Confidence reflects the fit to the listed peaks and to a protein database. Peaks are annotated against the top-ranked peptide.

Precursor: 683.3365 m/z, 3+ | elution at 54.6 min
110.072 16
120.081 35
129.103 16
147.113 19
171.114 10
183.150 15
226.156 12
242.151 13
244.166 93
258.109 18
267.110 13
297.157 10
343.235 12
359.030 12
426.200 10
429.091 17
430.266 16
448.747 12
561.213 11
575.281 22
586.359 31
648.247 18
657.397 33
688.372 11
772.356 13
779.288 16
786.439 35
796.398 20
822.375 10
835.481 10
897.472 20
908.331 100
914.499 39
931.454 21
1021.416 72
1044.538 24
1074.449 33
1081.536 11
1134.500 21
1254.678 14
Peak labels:
- y1+ +K, 147.113
- y2+ +P, 244.166
- y3+ +V, 343.235
- y4+ +S, 430.266
- y6+ +GV, 586.359
- y7+ +A, 657.397
- y8+ +E, 786.439
- y9+ +Q, 914.499
- b2+ +HE, 267.110
- b4+ +YM, 561.213
- b5+ +S, 648.247
- b6+ +M, 779.288
- b7+ +E, 908.331
- b8+ +L, 1021.416
- b9+ +L, 1134.500
- y1-H2O+, 129.103
- y2-H2O+, 226.156
- y9-NH3+, 897.472
- y9-H2O++, 448.747
- LQ internal, 242.151
- QE internal, 258.109
- imm(H), 110.072
Best candidate: HEYMSMELLQEAGVSVPK
Confidence in the match: 0.99
Modified residues: none; Bond coverage: 14 of 17; Order not fixed by the main ion series: H1-E2, Y3-M4, G13-V14

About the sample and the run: Organism(s): Homo sapiens. The spectra were recorded with HCD fragmentation.